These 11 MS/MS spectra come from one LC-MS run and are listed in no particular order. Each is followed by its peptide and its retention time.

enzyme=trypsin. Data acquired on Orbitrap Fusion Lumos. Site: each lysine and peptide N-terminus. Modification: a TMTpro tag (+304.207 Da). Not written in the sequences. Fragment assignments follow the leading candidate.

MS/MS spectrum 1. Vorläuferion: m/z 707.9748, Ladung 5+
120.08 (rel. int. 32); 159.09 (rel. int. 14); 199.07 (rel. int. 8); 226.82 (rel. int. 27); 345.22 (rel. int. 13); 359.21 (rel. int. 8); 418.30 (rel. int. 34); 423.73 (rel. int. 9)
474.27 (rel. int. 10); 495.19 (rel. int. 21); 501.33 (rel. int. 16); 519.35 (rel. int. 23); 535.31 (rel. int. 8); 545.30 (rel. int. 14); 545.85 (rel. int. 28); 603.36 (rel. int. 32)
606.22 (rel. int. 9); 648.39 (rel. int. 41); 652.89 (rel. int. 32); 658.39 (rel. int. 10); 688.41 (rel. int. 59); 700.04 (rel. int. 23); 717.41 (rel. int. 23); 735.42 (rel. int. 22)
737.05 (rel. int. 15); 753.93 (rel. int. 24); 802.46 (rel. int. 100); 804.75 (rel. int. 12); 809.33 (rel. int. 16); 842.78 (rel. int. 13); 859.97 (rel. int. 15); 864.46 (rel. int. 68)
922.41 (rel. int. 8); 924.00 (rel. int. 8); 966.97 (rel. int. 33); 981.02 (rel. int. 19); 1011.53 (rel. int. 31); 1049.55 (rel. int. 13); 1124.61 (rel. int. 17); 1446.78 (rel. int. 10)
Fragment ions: 802.46 [y12^2]; 864.46 [b5]; 688.41 [y10^2]; 648.39 [b3]; 418.30 [b1]; 966.97 [b13^2]; 120.08 [F immonium]; 603.36 [y8^2]; 652.89 [y9^2]; 1011.53 [b6]; 545.85 [y7^2]; 753.93 [y11^2]; 717.41 [b4-18]; 519.35 [b2]; 700.04 [y16^3]; 735.42 [b4]; 495.19 [internal HNQD]; 981.02 [y15^2]; 1124.61 [b7]; 501.33 [b2-18]; 859.97 [y13^2]; 159.09 [W immonium]; 545.30 [y5]; 345.22 [y3]; 1049.55 [y16^2]; 804.75 [y18^3]; 474.27 [y4]; 658.39 [y6]; 535.31 [y12^3]; 924.00 [y14^2]
Best match: ITESEFLWQHNQDPMAVDKLAEGIR
Confidence: 99%
Recorded at 83.0 min

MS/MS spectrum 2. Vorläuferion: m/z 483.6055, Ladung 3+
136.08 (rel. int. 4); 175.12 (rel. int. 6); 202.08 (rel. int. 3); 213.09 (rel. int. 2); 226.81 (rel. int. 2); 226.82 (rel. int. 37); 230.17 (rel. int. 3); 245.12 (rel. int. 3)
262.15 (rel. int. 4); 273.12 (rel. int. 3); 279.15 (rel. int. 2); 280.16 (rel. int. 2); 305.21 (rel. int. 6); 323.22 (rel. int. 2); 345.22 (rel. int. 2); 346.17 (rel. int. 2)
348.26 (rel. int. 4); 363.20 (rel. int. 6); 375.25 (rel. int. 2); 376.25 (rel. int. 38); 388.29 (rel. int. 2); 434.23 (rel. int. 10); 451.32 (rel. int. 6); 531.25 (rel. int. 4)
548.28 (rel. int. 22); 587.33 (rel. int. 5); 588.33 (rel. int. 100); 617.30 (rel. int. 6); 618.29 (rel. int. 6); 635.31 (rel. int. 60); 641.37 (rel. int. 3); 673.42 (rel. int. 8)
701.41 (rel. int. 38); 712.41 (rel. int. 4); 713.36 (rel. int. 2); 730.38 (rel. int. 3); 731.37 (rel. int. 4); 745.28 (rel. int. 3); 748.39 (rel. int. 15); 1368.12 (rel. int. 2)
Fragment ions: 588.33 [b3]; 635.31 [y6]; 376.25 [b1]; 701.41 [b4]; 548.28 [y5]; 748.39 [y7]; 434.23 [y4]; 673.42 [a4]; 363.20 [y3]; 618.29 [y6-17]; 305.21 [tag ion]; 175.12 [y1]; 617.30 [y6-18]; 531.25 [y5-17]; 348.26 [a1]; 731.37 [y7-17]; 262.15 [y2]; 730.38 [y7-18]; 202.08 [internal SN]; 245.12 [y2-17]; 273.12 [internal SNA]; 346.17 [y3-17]; 213.09 [internal PD]
Best match: APDILSNATSR
Confidence: 99%
Recorded at 57.5 min

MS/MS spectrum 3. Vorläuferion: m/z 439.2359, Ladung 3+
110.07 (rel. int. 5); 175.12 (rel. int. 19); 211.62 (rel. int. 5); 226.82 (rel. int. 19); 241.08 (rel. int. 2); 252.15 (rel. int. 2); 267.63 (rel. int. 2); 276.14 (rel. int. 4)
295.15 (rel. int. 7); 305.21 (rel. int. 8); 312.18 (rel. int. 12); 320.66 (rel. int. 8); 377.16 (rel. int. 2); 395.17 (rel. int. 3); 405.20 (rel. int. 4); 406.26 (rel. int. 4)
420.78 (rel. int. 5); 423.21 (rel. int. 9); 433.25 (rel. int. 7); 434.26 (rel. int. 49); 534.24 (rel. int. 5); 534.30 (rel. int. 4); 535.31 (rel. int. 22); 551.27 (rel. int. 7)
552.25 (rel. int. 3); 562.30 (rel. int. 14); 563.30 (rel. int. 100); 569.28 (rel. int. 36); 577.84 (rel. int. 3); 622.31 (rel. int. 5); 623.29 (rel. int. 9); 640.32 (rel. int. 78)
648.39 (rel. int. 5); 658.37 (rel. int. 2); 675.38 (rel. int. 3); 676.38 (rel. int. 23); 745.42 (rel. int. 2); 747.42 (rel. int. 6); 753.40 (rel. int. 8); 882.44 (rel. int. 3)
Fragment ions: 563.30 [b2]; 640.32 [y5]; 434.26 [b1]; 569.28 [y4]; 676.38 [b3]; 535.31 [a2]; 175.12 [y1]; 312.18 [y2]; 423.21 [y3-17]; 623.29 [y5-17]; 305.21 [tag ion]; 320.66 [y5^2]; 753.40 [y6]; 551.27 [y4-18]; 295.15 [y2-17]; 747.42 [b4]; 110.07 [H immonium]; 622.31 [y5-18]; 648.39 [a3]; 276.14 [y4-18^2]; 406.26 [a1]; 882.44 [y7]; 552.25 [y4-17]; 395.17 [internal EQH]; 377.16 [internal EQH-18]; 658.37 [b3-18]
Best match: EEIAEQHR
Confidence: 99%
Recorded at 29.1 min

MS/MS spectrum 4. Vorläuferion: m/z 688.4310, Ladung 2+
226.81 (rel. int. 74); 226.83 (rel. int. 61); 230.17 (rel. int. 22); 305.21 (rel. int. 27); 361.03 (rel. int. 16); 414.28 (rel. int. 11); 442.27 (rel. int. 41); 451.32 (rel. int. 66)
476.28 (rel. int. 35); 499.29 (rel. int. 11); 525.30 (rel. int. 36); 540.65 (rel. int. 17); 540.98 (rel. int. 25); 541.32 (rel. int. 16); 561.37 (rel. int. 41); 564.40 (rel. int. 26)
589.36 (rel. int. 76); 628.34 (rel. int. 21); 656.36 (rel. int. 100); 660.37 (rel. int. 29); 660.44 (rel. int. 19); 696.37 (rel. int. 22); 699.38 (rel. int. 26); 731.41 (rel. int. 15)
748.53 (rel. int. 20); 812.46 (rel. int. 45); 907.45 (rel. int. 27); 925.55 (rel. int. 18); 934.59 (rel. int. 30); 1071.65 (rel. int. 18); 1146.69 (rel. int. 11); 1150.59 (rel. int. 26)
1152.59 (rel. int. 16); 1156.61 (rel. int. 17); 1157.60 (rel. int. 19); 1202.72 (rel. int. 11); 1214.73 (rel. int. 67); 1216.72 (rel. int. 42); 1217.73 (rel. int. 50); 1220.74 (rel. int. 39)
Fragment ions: 451.32 [y1]; 812.46 [b5]; 442.27 [b1]; 934.59 [y6]; 305.21 [tag ion]; 699.38 [b4]; 564.40 [y2]; 628.34 [b3]; 748.53 [y4]; 925.55 [b6]; 414.28 [a1]; 499.29 [b2]
Best match: HGEALLK
Confidence: 99%
Recorded at 47.8 min

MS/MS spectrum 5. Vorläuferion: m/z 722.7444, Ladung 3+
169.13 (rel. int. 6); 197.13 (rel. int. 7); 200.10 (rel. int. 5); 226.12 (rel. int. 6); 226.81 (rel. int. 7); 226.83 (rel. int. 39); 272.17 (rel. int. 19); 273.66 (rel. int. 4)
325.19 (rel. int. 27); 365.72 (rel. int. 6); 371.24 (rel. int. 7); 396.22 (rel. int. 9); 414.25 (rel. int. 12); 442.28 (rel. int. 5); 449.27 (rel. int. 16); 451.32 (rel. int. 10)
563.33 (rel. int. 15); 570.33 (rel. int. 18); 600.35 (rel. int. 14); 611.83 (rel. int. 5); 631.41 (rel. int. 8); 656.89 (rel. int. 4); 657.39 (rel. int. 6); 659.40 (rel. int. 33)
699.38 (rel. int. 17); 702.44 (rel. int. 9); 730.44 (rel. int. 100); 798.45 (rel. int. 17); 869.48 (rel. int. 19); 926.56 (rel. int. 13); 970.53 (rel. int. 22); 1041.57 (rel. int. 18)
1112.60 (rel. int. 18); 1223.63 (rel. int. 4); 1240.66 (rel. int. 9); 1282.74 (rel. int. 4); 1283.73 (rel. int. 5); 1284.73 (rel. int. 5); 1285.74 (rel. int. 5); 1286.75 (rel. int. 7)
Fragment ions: 730.44 [b5]; 659.40 [b4]; 325.19 [internal PVQ]; 970.53 [y9]; 869.48 [y8]; 272.17 [y2]; 1041.57 [y10]; 1112.60 [y11]; 570.33 [y5]; 699.38 [y6]; 798.45 [y7]; 449.27 [b2]; 926.56 [b7]; 396.22 [internal APVQ]; 702.44 [a5]; 1240.66 [y12]; 631.41 [a4]; 197.13 [internal PV]; 371.24 [y3]; 169.13 [internal PV-28]; 611.83 [y12-18^2]; 200.10 [internal QA]; 442.28 [y4]; 1223.63 [y12-17]
Best match: SGPLAPVQAATAVEQAVPR
Confidence: 99%
Recorded at 79.8 min

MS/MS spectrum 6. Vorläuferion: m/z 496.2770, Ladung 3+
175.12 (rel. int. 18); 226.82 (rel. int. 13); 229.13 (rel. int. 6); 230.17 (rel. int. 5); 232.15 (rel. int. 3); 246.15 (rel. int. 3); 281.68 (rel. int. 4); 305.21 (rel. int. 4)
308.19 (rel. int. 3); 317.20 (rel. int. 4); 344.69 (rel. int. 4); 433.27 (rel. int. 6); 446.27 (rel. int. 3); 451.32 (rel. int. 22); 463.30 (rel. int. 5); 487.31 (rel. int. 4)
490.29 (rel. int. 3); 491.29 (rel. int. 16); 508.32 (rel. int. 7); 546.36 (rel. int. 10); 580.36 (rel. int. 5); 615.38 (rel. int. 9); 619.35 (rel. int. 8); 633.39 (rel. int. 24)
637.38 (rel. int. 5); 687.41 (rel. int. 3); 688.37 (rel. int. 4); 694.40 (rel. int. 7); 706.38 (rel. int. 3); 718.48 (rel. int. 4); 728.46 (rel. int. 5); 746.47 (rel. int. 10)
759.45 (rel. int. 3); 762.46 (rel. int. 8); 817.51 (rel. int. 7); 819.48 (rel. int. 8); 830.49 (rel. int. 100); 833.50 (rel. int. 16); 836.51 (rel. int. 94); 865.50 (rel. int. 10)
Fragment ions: 451.32 [y1]; 491.29 [b1]; 619.35 [b2]; 694.40 [y4]; 637.38 [y3]; 463.30 [a1]; 580.36 [y2]; 281.68 [y2-18^2]; 305.21 [tag ion]; 688.37 [b3-18]; 706.38 [b3]
Best match: WQSSGGEK
Confidence: 99%
Recorded at 46.2 min

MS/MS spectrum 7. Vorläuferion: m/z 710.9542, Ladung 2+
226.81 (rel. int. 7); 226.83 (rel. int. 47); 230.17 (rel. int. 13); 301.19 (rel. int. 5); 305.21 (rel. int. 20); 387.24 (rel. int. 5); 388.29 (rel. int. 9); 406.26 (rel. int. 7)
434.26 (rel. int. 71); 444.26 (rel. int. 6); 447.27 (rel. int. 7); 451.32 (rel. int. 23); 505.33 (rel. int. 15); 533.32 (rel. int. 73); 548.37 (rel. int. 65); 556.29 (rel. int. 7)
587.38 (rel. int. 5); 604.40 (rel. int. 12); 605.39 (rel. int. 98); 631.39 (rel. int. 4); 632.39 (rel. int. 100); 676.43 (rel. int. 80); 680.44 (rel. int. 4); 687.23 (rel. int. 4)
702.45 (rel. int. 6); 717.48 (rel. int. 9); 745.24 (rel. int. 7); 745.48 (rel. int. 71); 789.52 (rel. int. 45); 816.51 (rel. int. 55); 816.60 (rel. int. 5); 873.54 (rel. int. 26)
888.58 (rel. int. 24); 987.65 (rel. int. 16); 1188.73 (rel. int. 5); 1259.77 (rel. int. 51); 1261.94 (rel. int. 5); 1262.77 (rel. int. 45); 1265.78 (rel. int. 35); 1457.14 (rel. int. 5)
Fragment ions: 632.39 [b3]; 605.39 [y3]; 676.43 [y4]; 533.32 [b2]; 745.48 [b4]; 434.26 [b1]; 548.37 [y2]; 816.51 [b5]; 789.52 [y5]; 873.54 [b6]; 888.58 [y6]; 451.32 [y1]; 305.21 [tag ion]; 987.65 [y7]; 505.33 [a2]; 604.40 [a3]; 717.48 [a4]; 406.26 [a1]; 587.38 [y3-18]
Best match: EVVIAGPK
Confidence: 99%
Recorded at 59.0 min

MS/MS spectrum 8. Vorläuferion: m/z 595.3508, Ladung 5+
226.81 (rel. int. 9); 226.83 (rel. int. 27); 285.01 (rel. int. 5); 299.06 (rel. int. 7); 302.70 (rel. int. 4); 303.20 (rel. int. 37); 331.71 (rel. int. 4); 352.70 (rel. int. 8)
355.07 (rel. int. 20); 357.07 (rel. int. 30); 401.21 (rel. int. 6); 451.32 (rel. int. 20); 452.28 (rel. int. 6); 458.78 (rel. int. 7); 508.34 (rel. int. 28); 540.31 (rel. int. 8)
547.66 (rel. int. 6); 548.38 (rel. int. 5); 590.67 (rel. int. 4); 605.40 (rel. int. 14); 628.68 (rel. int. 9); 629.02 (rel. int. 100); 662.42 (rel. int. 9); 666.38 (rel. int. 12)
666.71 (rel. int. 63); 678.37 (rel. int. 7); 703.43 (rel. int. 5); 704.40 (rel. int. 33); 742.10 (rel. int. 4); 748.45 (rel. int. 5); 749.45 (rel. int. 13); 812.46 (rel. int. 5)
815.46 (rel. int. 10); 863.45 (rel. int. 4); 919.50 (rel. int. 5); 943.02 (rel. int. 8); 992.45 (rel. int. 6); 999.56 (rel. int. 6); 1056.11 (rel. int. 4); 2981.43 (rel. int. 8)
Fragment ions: 629.02 [b10^3]; 666.71 [b11^3]; 303.20 [y3^2]; 704.40 [b3]; 508.34 [y2]; 451.32 [y1]; 605.40 [y3]; 749.45 [y5]; 662.42 [y4]; 943.02 [b10^2]; 540.31 [b6^2]; 352.70 [b3^2]; 458.78 [b5^2]; 547.66 [b8^3]; 999.56 [b11^2]; 590.67 [b9^3]; 742.10 [b13^3]; 1056.11 [b12^2]; 331.71 [y4^2]
Best match: RQDLVYEKEDLLISGPGK
Confidence: 99%
Recorded at 71.7 min

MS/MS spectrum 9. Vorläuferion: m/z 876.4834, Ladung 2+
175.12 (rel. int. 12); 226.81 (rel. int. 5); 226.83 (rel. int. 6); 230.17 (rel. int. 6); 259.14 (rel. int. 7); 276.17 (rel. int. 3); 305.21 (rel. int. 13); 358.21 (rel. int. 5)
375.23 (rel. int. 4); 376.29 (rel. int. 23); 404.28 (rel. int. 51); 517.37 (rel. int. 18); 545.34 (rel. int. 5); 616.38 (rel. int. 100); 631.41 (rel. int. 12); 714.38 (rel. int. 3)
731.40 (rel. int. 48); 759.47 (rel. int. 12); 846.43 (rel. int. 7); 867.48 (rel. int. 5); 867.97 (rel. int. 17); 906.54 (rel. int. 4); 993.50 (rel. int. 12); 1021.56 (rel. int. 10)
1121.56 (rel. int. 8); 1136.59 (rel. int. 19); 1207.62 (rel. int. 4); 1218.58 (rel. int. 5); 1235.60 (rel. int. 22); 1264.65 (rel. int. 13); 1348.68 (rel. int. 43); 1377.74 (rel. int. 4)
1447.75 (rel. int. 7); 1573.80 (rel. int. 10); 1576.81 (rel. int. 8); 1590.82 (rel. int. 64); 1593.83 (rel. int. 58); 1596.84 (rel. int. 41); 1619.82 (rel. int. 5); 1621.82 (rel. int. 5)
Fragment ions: 616.38 [y6]; 404.28 [b1]; 731.40 [y7]; 1348.68 [y12]; 376.29 [a1]; 1235.60 [y11]; 1136.59 [b7]; 517.37 [b2]; 867.97 [precursor-17^2]; 1264.65 [b9]; 305.21 [tag ion]; 631.41 [b3]; 175.12 [y1]; 759.47 [b4]; 993.50 [y9]; 1021.56 [b6]; 1121.56 [y10]; 846.43 [y8]; 259.14 [y2-17]; 1218.58 [y11-17]; 867.48 [precursor-18^2]; 358.21 [y3-17]; 545.34 [y5]; 906.54 [b5]; 375.23 [y3]; 1377.74 [b10]; 1207.62 [b8]; 276.17 [y2]; 714.38 [y7-17]
Best match: VLNQFDDAGIVTR
Confidence: 99%
Recorded at 73.3 min

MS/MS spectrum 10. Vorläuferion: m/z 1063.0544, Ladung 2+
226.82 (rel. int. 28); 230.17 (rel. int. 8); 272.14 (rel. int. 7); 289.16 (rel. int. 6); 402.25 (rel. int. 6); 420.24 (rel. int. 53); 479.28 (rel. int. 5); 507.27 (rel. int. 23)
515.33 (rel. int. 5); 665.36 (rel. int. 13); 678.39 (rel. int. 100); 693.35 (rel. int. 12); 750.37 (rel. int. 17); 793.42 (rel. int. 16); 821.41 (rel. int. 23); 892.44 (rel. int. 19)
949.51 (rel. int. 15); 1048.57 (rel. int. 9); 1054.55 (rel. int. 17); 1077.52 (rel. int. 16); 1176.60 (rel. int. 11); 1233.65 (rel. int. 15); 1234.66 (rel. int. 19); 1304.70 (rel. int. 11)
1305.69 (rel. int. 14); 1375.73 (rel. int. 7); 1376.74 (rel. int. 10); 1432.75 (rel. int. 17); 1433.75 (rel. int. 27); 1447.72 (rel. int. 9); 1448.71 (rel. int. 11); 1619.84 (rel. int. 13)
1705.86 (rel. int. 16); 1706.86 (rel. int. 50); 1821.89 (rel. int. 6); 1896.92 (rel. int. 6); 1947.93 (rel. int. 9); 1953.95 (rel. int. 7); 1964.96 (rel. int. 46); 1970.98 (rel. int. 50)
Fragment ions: 678.39 [y5]; 420.24 [b1]; 1433.75 [y14 isotope]; 821.41 [b5]; 507.27 [b2]; 1234.66 [y11 isotope]; 892.44 [b6]; 750.37 [b4]; 1054.55 [precursor-17^2]; 1432.75 [y14]; 793.42 [y6]; 1077.52 [b8]; 1705.86 [y16]; 1233.65 [y11]; 949.51 [y8]; 1305.69 [y12 isotope]; 665.36 [a3]; 693.35 [b3]; 1304.70 [y12]; 1176.60 [b9]; 1376.74 [y13 isotope]; 1048.57 [y9]; 1447.72 [b12]; 1375.73 [y13]; 272.14 [y2-17]; 289.16 [y2]; 402.25 [y3]; 479.28 [a2]; 515.33 [y4]
Best match: DSWGAAGQVGVDYLINR
Confidence: 99%
Recorded at 80.3 min

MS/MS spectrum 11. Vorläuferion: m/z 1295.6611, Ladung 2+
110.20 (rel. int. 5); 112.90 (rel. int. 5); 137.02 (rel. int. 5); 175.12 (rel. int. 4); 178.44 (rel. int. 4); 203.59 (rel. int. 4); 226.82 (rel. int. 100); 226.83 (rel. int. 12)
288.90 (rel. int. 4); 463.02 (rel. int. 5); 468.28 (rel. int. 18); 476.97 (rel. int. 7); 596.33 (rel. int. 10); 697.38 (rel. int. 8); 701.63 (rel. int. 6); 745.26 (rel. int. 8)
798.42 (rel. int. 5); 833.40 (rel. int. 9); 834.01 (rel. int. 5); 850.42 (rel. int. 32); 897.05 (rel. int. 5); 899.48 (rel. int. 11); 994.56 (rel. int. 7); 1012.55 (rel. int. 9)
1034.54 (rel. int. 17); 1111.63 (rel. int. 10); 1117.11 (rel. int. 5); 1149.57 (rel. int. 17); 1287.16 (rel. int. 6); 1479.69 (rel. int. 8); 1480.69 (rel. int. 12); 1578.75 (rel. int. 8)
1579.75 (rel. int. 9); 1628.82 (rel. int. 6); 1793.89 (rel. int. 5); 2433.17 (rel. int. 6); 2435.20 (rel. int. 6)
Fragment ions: 850.42 [y8]; 468.28 [b1]; 1034.54 [y10]; 1149.57 [y11]; 1480.69 [y14 isotope]; 899.48 [b5]; 1111.63 [b7]; 596.33 [b2]; 1012.55 [b6]; 833.40 [y8-17]; 1579.75 [y15 isotope]; 1578.75 [y15]; 697.38 [b3]; 1479.69 [y14]; 994.56 [b6-18]; 175.12 [y1]
Best match: YQTTTIVNTDDAIPGSGMFVR
Confidence: 99%
Recorded at 80.1 min